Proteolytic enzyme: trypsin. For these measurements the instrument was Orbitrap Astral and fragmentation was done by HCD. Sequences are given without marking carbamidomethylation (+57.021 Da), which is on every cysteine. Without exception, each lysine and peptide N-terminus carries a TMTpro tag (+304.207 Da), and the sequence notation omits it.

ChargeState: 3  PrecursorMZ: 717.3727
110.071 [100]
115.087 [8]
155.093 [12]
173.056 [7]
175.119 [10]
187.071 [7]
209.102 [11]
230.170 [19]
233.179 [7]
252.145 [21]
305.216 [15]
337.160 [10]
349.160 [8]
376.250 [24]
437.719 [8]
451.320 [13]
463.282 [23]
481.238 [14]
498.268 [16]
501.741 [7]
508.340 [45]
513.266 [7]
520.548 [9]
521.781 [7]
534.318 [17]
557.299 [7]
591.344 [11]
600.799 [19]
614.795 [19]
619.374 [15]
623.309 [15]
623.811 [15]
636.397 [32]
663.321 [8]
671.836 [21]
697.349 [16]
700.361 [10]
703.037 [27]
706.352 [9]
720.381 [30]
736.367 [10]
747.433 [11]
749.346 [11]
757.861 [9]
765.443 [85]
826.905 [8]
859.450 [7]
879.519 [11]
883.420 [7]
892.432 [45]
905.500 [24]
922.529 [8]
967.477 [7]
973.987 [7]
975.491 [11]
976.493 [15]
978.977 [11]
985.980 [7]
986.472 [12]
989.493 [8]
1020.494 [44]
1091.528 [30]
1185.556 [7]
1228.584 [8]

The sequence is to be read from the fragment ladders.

The precursor appears at m/z 717.3727 with charge 3+; its neutral mass is 2149.096 Da.

With water plus a proton (19.018) as the starting point, the y ladder from the C-terminus reads:
y1 451.320: +432.302 = K(+304.21)
y2 508.340: +57.020 = G
y3 636.397: +128.057 = Q
y4 765.443: +129.046 = E
y5 922.529: +157.086 = R(+0.98)
Step from the final y ion to the whole peptide (MH+): 1227.57 = residues left unassigned

The b series is read from the N-terminus and starts from a proton (1.007):
b1 376.250: +375.243 = A with the terminal +304.21
b2 463.282: +87.032 = S
b3 534.318: +71.036 = A
b4 591.344: +57.026 = G
b5 720.381: +129.037 = E
b7 892.432: +172.051 = maybe D + G; order not shown
b8 1020.494: +128.062 = Q
b9 1091.528: +71.034 = A
b10 1228.584: +137.056 = H

The steps fix ASAGE[172.051]QAHR[Deamidated]EQGK, where a mass stands for residues that they leave open.

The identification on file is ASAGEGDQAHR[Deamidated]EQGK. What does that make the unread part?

GD weighs 172.048, for the gap of 172.051.
Peptide mass: 2149.101 Da (calculated).

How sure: high
Labelled peaks: [(110.07, "imm H"), (173.06, "GD internal"), (187.07, "GE internal"), (209.10, "AH internal"), (305.22, "cleaved tag"), (337.16, "QAH internal"), (376.25, "b1"), (451.32, "y1"), (463.28, "b2"), (508.34, "y2"), (521.78, "y6-NH3^2+"), (534.32, "b3"), (557.30, "y7-NH3^2+"), (591.34, "b4"), (614.80, "b10^2+"), (619.37, "y3-NH3"), (636.40, "y3"), (720.38, "b5"), (747.43, "y4-H2O"), (749.35, "b12-NH3^2+"), (757.86, "b12^2+"), (765.44, "y4"), (892.43, "b7"), (905.50, "y5-NH3"), (922.53, "y5"), (1020.49, "b8"), (1091.53, "b9"), (1228.58, "b10")]